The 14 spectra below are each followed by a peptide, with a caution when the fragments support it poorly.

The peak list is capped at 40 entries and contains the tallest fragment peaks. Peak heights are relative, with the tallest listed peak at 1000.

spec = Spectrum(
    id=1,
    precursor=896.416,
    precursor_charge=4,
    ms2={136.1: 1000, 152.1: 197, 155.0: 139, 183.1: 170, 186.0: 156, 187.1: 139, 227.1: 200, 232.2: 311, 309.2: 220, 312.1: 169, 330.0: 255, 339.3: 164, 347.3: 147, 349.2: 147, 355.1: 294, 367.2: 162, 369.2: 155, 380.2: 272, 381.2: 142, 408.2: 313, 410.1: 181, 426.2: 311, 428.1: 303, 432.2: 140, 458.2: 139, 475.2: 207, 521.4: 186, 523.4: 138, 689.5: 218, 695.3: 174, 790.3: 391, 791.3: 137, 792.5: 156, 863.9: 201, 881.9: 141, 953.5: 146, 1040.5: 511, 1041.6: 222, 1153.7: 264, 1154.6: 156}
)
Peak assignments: no assignments
Candidates: no peptide assigned

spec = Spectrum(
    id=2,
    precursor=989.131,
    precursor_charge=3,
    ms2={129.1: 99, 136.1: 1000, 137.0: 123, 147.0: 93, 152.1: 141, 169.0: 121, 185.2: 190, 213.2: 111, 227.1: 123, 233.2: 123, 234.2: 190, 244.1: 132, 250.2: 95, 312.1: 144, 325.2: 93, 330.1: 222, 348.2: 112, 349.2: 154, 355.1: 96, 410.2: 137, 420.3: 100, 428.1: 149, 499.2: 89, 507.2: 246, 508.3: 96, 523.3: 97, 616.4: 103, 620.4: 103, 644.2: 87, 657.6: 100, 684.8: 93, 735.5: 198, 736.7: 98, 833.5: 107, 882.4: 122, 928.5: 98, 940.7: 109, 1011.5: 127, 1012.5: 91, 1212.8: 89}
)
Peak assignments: no assignments
Candidates: unknown

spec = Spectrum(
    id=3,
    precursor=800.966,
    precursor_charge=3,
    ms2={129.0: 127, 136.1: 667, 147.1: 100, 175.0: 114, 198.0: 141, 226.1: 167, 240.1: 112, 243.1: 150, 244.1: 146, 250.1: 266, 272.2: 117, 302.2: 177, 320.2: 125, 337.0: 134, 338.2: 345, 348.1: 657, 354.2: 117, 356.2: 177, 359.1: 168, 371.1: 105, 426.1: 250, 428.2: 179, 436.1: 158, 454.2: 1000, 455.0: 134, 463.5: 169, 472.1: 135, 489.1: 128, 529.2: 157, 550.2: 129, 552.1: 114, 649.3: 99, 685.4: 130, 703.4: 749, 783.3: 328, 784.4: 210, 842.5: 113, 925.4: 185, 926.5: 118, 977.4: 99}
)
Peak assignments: no assignments
Candidates: unassigned

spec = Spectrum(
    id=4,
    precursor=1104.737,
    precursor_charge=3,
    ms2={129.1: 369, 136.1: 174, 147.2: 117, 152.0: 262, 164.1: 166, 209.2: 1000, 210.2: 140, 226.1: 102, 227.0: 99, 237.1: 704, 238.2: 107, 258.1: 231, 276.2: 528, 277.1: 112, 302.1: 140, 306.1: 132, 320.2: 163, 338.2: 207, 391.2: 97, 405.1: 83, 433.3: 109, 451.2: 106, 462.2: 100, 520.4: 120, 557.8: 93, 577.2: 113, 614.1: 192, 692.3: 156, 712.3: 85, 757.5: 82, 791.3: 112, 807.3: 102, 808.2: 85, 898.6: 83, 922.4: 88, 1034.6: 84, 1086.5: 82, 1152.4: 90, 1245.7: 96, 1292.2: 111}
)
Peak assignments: 147.2 (y1 +K), 276.2 (y2 +E), 391.2 (y3 +D), 462.2 (y4 +A), 577.2 (y5 +D), 692.3 (y6 +D), 807.3 (y7 +D), 1152.4 (y10 +DDD), 898.6 (y16(2+)), 237.1 (b2 +HV), 338.2 (b3 +T), 451.2 (b4 +L), 226.1 (b4(2+)), 129.1 (y1-H2O), 258.1 (y2-H2O), 320.2 (b3-H2O), 433.3 (b4-H2O), 209.2 (a2), 520.4 (a5), 922.4 (y8 or y23(3+))
Candidates:
#1 HVTLPS(+79.97)S(+79.97)PRSNT(+79.97)PMGDKDDDDDDDADEK (possible)
#2 HVTLPSS(+79.97)PRS(+79.97)NT(+79.97)PMGDKDDDDDDDADEK (unlikely)
#3 HVTLPS(+79.97)S(+79.97)PRS(+79.97)NTPMGDKDDDDDDDADEK (unlikely)
#4 HVTLPS(+79.97)SPRS(+79.97)NT(+79.97)PMGDKDDDDDDDADEK (unlikely)
These differ only in where the modification sits.

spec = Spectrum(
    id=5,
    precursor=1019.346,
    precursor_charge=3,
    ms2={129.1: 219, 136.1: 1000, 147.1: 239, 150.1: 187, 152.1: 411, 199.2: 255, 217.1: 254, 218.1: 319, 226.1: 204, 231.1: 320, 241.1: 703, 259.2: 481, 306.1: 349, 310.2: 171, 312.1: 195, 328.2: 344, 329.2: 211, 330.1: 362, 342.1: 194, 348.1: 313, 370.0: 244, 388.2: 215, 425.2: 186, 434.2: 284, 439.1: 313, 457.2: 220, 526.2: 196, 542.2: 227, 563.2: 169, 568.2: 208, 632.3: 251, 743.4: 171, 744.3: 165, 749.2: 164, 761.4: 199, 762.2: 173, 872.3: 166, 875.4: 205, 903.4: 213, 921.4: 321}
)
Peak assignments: no assignments
Candidates: unknown

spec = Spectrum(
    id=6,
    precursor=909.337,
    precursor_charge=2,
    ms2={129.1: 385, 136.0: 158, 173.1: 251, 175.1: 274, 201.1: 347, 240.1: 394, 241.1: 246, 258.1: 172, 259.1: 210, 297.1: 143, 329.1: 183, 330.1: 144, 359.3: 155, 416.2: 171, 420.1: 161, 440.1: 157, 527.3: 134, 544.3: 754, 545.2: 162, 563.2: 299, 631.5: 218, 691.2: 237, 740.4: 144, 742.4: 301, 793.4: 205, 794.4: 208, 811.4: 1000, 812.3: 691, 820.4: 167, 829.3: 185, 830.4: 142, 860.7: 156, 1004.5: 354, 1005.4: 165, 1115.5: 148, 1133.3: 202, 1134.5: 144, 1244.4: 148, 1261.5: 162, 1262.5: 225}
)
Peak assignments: 175.1 (y1 +R), 258.1 (b2 +EK), 329.1 (b3 +A), 359.3 (y3-H3PO4), 416.2 (y4-H3PO4), 1004.5 (y10-H3PO4), 1133.3 (y11-H3PO4), 1262.5 (y12-H3PO4), 240.1 (b2-H2O), 440.1 (b4-H2O or y3-NH3), 860.7 (precursor-H3PO4(2+)), 1005.4 (y10-H3PO4 isotope), 1134.5 (y11-H3PO4 isotope)
Candidates:
#1 EKAEEEGGSEEEGS(+79.97)DR (possible)
#2 EKAEEEGGS(+79.97)EEEGSDR (possible)
These differ only in where the modification sits.

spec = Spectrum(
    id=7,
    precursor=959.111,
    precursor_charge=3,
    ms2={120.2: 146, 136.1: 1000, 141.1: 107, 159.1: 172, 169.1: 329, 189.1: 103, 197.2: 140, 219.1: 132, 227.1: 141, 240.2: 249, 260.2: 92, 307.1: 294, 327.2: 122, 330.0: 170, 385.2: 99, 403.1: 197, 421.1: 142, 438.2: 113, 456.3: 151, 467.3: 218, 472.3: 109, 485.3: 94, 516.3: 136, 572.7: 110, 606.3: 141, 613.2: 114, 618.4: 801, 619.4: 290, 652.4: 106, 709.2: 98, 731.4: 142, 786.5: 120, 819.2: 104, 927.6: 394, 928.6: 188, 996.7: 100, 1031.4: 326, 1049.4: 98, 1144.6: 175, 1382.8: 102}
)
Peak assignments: no assignments
Candidates: no peptide assigned

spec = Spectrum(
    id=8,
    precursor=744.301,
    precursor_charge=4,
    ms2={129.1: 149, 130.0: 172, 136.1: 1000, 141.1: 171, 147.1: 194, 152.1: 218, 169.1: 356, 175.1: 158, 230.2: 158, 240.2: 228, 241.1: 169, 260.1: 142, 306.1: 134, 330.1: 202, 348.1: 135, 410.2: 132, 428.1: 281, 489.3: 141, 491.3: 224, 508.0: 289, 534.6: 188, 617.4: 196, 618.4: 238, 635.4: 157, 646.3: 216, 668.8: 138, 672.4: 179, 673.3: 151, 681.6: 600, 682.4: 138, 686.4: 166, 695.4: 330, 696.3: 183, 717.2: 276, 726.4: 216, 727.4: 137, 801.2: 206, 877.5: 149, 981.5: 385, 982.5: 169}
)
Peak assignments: no assignments
Candidates: unidentified

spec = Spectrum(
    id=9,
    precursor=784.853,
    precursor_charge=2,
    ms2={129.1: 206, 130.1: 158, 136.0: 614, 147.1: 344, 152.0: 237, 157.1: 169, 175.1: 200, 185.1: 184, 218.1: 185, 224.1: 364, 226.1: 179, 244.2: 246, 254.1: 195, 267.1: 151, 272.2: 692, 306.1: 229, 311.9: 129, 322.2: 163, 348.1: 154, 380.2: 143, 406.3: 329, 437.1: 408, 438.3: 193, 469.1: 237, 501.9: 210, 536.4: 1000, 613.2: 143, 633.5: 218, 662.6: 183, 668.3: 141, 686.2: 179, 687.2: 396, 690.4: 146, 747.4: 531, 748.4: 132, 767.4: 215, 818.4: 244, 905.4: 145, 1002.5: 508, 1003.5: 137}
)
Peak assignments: 147.1 (y1 +K), 406.3 (y4 +STA), 633.5 (y6 +VQ), 690.4 (y7 +G), 747.4 (y8 +G), 818.4 (y9 +A), 905.4 (y10 +S), 1002.5 (y11 +P), 501.9 (y11(2+)), 662.6 (y14(2+) +PGS(+79.97)), 129.1 (y1-H2O), 536.4 (y12-H3PO4(2+)), 469.1 (b6-H3PO4), 218.1 (y2 or a3), 748.4 (y8 isotope), 1003.5 (y11 isotope)
Candidates:
#1 TGSPGS(+79.97)PSAGGVQSTAK (likely)
#2 TGS(+79.97)PGSPSAGGVQSTAK (unlikely)
These differ only in where the modification sits.

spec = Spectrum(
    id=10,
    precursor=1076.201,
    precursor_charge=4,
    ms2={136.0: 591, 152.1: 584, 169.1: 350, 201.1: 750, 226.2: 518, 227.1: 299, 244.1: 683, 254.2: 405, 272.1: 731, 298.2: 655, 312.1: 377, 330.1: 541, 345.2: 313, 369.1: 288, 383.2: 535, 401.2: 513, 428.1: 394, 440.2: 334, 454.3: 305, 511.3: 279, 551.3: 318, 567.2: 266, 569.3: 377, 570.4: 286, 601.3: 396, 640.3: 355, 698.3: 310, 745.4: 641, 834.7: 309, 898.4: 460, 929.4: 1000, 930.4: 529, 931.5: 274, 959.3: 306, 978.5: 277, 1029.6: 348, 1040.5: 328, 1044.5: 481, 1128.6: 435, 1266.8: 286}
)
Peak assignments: no assignments
Candidates: no peptide assigned

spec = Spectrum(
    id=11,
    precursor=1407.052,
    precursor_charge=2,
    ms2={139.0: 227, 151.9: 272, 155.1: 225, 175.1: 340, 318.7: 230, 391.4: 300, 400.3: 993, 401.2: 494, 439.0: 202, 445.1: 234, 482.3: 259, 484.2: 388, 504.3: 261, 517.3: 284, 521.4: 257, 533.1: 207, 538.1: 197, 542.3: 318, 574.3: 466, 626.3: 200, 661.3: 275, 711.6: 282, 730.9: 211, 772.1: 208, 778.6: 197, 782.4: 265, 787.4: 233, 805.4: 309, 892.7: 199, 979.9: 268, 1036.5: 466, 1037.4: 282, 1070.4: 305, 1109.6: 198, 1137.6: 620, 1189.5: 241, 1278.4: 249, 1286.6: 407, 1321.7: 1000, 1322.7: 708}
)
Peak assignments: no assignments
Candidates: none found

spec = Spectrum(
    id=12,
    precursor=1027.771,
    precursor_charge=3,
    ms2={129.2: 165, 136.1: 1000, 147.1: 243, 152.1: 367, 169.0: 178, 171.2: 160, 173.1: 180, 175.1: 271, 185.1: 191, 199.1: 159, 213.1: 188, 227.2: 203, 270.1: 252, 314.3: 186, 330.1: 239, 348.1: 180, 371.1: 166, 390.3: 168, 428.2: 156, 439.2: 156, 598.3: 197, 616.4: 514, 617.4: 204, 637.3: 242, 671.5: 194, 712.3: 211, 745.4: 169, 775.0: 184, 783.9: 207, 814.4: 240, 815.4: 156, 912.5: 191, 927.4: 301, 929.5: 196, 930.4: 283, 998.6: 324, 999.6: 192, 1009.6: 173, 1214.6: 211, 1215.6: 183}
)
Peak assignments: no assignments
Candidates: not identified

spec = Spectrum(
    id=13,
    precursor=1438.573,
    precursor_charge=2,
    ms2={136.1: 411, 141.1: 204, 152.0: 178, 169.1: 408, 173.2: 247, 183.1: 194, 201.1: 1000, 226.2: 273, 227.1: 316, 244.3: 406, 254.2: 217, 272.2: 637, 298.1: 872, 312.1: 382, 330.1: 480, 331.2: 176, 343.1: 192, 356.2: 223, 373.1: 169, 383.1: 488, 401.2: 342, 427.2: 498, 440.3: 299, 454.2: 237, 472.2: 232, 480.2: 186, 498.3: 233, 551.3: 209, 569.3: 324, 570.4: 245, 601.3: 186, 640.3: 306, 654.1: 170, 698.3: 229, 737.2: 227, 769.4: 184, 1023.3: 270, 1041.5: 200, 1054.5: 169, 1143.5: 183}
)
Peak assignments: no assignments
Candidates: unknown

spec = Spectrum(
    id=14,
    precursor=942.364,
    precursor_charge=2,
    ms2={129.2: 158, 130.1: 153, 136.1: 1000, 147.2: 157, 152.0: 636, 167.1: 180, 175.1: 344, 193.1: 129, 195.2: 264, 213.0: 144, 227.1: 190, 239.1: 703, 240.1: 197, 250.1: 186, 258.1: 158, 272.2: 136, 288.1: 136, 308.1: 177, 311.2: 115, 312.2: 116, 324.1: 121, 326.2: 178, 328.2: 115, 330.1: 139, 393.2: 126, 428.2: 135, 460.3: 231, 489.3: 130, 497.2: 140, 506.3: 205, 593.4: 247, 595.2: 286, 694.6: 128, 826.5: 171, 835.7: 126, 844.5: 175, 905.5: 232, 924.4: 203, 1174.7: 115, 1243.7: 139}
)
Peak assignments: no assignments
Candidates: unassigned

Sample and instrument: The sample was obtained from Mus musculus. The peptides were measured on Orbitrap Fusion Lumos. Fragment tolerance: 0.5 m/z.